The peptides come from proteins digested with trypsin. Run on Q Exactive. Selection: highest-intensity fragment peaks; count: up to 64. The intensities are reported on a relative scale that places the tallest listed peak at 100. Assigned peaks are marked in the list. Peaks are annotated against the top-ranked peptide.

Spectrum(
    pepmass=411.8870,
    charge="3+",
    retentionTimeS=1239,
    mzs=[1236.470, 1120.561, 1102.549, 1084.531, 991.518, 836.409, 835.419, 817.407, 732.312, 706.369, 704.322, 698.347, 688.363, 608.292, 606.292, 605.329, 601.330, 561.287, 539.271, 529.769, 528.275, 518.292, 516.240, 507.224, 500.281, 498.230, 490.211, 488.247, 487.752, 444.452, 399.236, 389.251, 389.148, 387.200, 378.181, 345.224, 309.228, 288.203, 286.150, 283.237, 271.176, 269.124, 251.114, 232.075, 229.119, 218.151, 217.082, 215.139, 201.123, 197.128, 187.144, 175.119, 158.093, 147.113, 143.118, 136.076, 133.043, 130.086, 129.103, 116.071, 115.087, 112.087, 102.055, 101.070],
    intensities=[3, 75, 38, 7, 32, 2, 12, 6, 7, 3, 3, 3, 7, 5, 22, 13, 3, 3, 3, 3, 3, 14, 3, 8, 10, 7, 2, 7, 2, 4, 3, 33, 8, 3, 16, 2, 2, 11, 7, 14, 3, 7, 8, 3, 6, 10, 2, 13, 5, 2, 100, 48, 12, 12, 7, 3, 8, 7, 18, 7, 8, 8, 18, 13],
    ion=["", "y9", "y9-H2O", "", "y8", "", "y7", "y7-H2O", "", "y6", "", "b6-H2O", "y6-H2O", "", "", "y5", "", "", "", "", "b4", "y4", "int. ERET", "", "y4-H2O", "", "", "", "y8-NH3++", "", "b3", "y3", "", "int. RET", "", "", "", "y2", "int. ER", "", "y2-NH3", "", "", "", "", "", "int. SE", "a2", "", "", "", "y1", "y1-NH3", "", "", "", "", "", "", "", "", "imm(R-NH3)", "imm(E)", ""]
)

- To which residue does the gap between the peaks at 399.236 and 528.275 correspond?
  Observed difference: 129.039. Matching residue: glutamate (E). Residue mass: 129.043.

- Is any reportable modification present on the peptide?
  No, there is none to report.

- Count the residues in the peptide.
  10 residues.

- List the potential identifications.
  IERETSETLR
Assignment confidence: 0.99
Not ruled out: -

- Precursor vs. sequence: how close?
  The expected m/z is 411.8860, making the error +2.5 ppm.

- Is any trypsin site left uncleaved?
  Missed cleavages: 1; C-terminal to R3.

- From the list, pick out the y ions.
  y1, y2, y3, y4, y5, y6, y7, y8 and y9.